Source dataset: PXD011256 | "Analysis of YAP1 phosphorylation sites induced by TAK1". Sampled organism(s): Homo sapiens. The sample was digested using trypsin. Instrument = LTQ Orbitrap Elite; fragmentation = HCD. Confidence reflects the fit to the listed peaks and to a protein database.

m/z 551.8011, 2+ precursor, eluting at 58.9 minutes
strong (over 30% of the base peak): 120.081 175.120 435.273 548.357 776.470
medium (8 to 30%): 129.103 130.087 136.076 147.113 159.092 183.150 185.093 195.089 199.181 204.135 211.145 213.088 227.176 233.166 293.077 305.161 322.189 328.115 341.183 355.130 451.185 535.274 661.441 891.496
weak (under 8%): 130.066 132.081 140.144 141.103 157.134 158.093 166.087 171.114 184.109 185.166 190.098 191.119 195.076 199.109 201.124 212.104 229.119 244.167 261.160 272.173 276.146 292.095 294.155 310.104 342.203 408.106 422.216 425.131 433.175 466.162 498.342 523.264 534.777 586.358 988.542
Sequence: NPDDILLFR (very strong)
Mods: none
Elemental formula: C50H79N13O15
Calculated mass: 1101.5819 Da
From protein: Regulator of nonsense transcripts 3A (UPF3A, Q9H1J1)
Location: 120-128
Taxon: Homo sapiens
Precursor neutral mass: 1101.588 Da
Order not shown by the fragments: none
Assignments: 120.081 imm. F, 158.093 y1-NH3+, 175.120 y1+, 184.109 a2+, 185.093 int PD-CO, 195.076 b2-NH3+, 199.181 int IL-CO, 201.124 int DI-CO, 212.104 b2+, 213.088 int PD, 227.176 int IL, 229.119 int DI, 233.166 int LF-CO, 261.160 int LF, 305.161 y2-NH3+, 310.104 b3-NH3+, 322.189 y2+, 328.115 int PDD, 342.203 int DIL, 425.131 b4-NH3+, 435.273 y3+, 548.357 y4+, 661.441 y5+, 776.470 y6+, 891.496 y7+, 988.542 y8+